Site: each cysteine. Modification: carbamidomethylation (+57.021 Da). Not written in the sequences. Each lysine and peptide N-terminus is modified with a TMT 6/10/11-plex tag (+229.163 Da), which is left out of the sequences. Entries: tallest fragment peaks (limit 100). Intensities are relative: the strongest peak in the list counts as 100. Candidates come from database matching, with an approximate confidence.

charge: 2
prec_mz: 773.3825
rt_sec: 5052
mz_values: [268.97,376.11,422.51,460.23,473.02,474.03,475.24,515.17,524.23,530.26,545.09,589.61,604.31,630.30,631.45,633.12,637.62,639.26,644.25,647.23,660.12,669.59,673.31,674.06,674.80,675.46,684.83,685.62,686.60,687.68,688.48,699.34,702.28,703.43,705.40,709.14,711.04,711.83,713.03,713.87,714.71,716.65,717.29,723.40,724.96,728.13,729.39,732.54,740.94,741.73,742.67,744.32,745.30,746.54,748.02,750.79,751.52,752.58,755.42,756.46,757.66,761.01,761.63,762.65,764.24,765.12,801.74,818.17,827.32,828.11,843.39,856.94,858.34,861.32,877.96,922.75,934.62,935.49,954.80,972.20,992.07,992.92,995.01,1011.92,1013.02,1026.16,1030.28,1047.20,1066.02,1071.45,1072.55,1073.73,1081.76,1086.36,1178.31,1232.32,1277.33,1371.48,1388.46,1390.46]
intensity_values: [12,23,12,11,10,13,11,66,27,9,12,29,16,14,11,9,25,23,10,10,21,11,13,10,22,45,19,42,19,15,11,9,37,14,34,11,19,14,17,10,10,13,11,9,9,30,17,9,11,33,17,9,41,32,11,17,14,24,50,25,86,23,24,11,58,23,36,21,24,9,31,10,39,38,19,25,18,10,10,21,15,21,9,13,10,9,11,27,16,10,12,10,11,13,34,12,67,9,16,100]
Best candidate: NSAEETWMVIH
Chance of being right: 0.90
PTMs: only the fixed ones; Chemical formula: C65[13C]4H105N16[15N]O21S; Monoisotopic mass: 1544.7496 Da; Precursor error: +0.5 ppm; Cleavages seen: 5 of 10; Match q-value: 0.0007; Measured neutral mass: 1544.750 Da; Peptide ends: one end was not made by the enzyme; Stretches of unproven order: N1-T6
Annotated peaks:
268.97  y2
474.03  a3
764.24  precursor-H2O^2
861.32  b6
1030.28  b7-NH3
1047.20  b7
1178.31  b8
1277.33  b9
1390.46  b10

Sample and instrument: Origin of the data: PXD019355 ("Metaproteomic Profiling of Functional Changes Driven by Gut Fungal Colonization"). Organism of origin: Mus musculus. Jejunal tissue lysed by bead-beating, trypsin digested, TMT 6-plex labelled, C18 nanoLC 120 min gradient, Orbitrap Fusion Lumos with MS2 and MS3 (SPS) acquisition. The sample: material: jejunal tissue. Digest: trypsin. Setup: Orbitrap Fusion Lumos, CID. Expect fragment mass errors of up to 0.5 m/z.